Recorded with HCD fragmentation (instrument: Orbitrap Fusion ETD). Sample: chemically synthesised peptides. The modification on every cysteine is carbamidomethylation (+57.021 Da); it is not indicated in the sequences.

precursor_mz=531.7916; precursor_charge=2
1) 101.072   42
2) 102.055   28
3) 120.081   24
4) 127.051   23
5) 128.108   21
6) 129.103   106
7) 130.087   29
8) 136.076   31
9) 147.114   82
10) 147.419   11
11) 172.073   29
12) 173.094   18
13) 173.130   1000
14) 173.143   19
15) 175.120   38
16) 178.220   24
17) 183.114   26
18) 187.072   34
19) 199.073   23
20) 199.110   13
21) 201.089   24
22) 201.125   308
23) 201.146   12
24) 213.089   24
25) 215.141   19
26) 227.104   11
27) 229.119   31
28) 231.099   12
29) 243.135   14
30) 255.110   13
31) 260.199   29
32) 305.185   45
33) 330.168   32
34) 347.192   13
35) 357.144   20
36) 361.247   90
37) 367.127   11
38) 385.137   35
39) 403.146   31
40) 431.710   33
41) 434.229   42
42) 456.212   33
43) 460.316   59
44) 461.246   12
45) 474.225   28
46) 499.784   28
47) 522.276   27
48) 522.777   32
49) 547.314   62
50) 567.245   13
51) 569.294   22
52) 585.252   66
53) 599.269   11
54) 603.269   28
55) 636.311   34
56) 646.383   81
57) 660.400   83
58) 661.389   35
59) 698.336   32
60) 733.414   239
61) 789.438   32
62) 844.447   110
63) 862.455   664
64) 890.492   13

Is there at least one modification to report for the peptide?
No, none.

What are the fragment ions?
147.11 (y1 +K), 260.20 (y2 +I), 361.25 (y3 +T), 460.32 (y4 +V), 646.38 (y6 +GE), 733.41 (y7 +S), 862.46 (y8 +E), 201.13 (b2 +TV), 330.17 (b3 +E), 474.23 (b5 +SG), 603.27 (b6 +E), 129.10 (y1-H2O), 130.09 (y1-NH3), 844.45 (y8-H2O), 183.11 (b2-H2O), 456.21 (b5-H2O), 585.25 (b6-H2O), 173.13 (a2), 187.07 (int. GE), 215.14 (int. TI), 229.12 (int. VE), 403.15 (int. ESGE), 102.06 (imm. E)

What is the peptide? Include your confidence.
1. TVESGEVTIK | near certain

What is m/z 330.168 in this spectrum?
The signal at m/z 330.168 is annotated b3: the first 3 residues (TVE), charge 1+.